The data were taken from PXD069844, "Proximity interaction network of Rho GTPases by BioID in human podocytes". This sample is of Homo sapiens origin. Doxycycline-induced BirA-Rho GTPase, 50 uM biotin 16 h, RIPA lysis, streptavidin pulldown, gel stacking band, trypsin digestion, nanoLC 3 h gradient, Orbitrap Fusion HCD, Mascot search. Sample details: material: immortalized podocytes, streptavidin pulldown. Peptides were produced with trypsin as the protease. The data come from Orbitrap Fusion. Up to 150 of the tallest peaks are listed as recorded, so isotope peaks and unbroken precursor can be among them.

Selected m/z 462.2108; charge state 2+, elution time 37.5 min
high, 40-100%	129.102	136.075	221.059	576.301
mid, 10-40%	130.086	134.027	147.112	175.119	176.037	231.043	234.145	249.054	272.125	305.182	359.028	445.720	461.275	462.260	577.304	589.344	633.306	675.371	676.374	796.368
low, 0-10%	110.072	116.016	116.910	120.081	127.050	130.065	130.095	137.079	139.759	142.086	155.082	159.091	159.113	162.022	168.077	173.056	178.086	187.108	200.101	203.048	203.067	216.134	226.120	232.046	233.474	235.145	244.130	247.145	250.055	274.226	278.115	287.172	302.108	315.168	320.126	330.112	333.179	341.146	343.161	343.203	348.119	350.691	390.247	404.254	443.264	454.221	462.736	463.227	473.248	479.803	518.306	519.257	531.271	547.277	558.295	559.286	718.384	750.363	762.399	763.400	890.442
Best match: C[Carboxymethyl]SVN[Deamidated]GVASK, almost certain
Molecular formula: C36H62N10O16S; Monoisotopic mass: 922.4066 Da; Intensity explained: 58%; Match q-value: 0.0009; Taxon: Homo sapiens; Precursor neutral mass: 922.407 Da; Stretches of unproven order: N4-G5
Ions assigned:
147.112 y1
234.145 y2
305.182 y3
404.254 y4
576.301 y6
675.371 y7
762.399 y8
249.054 b2
348.119 b3
129.102 y1-H2O
130.086 y1-NH3
216.134 y2-H2O
287.172 y3-H2O
443.264 y5-H2O
558.295 y6-H2O
231.043 b2-H2O
330.112 b3-H2O
134.027 a1
221.059 a2
320.126 a3
159.113 internal-SV-CO
173.056 internal-N[Deamidated]G
187.108 internal-SV
272.125 internal-VN[Deamidated]G
315.168 internal-GVAS
343.161 internal-N[Deamidated]GVA
232.046 b2-H2O iso1
250.055 b2 iso1
577.304 y6 iso1
676.374 y7 iso1
763.400 y8 iso1